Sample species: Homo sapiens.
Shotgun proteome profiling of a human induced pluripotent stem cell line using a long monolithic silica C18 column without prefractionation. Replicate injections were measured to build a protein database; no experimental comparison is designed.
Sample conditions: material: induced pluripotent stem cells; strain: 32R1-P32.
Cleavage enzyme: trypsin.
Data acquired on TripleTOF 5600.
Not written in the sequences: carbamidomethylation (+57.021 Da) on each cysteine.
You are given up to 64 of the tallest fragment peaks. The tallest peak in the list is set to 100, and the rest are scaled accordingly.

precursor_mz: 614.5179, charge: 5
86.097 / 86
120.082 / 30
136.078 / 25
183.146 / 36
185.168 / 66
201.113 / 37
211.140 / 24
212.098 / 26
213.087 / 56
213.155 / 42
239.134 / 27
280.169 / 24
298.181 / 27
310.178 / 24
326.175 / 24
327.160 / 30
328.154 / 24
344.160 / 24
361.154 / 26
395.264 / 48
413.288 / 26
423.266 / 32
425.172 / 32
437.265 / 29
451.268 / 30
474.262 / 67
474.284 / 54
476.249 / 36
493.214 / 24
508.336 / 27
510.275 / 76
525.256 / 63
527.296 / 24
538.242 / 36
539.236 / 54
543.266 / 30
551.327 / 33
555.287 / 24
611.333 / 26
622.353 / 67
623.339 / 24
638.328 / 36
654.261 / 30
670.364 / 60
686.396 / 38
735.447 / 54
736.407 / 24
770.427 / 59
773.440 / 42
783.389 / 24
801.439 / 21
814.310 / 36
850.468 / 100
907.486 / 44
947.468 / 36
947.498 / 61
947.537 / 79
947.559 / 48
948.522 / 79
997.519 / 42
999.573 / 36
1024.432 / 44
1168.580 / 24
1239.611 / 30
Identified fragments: [(86.097, "imm(L/I)"), (136.078, "imm(Y)"), (185.168, "a2"), (310.178, "y2"), (326.175, "internal-DPL"), (361.154, "internal-SIC"), (395.264, "b4-H2O"), (423.266, "y3"), (425.172, "internal-PDDP"), (474.262, "y8^2"), (551.327, "y4"), (622.353, "y5"), (686.396, "b6"), (735.447, "y6"), (773.440, "b7"), (850.468, "y7"), (947.537, "y8"), (999.573, "b9")]
Top candidate: VLLSICSLLCDPNPDDPLVPDIAQIYK
Certainty: very likely, 90%
Modifications: only the fixed ones
Elemental formula: C137H222N32O43S2
Monoisotopic mass: 3067.5610 Da
Precursor mass error: -2.6 ppm
Bond coverage: 10 of 26
Protein match: Ubiquitin-conjugating enzyme E2 D1 (UBE2D1, P51668)
Location: 102-128